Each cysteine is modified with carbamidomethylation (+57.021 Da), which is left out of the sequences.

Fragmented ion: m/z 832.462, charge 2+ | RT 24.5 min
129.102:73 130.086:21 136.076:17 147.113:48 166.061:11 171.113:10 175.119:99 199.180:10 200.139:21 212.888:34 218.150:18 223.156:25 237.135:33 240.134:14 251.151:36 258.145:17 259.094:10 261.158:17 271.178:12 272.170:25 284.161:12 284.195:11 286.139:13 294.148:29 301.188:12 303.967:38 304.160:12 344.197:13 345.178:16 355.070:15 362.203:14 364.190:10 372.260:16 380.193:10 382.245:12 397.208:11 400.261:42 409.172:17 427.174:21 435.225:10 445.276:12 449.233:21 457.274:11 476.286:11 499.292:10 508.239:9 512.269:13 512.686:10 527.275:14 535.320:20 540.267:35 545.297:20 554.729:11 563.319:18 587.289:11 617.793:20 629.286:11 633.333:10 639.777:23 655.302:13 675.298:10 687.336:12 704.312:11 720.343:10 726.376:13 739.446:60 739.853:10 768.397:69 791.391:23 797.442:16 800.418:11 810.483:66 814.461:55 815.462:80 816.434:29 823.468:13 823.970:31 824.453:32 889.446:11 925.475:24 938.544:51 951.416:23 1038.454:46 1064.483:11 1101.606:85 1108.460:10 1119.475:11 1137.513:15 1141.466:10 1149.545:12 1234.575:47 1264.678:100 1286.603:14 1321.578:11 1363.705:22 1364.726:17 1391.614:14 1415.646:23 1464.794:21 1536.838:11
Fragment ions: [(175.119, "y1+"), (272.170, "y2+"), (739.446, "y6+"), (810.483, "y7+"), (938.544, "y8+"), (1101.606, "y9+"), (1464.794, "y12+"), (200.139, "b2+"), (301.188, "b3+"), (400.261, "b4+"), (563.319, "b5+"), (726.376, "b6+"), (925.475, "b8+"), (1264.678, "b11+"), (284.161, "b3-NH3+"), (382.245, "b4-H2O+"), (372.260, "a4+"), (535.320, "a5+"), (823.468, "precursor-H2O++"), (435.225, "int ATVY"), (136.076, "immonium Y")]
ID: KATVYYQAPLEKPR, high, 99%
Chemical formula: C77H122N20O21
Monoisotopic mass: 1662.9093 Da
Share of listed intensity explained: 32%
Cleavages seen: 10 of 13
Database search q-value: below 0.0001
Order taken from the database: K1-A2, P9-E11

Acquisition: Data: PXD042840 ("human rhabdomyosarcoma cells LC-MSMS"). The sample under study is from Homo sapiens. Experimental condition: strain: RD cell line; EV-A71 strain H; material: cells; medium: DMEM with 2% FBS; treatment: EV-A71 infection + vehicle (PBS); dose: MOI 0.01; time: 24 h. Enzymatic digestion was performed using trypsin. Peptides were fragmented with HCD and the spectra were recorded on Q Exactive HF.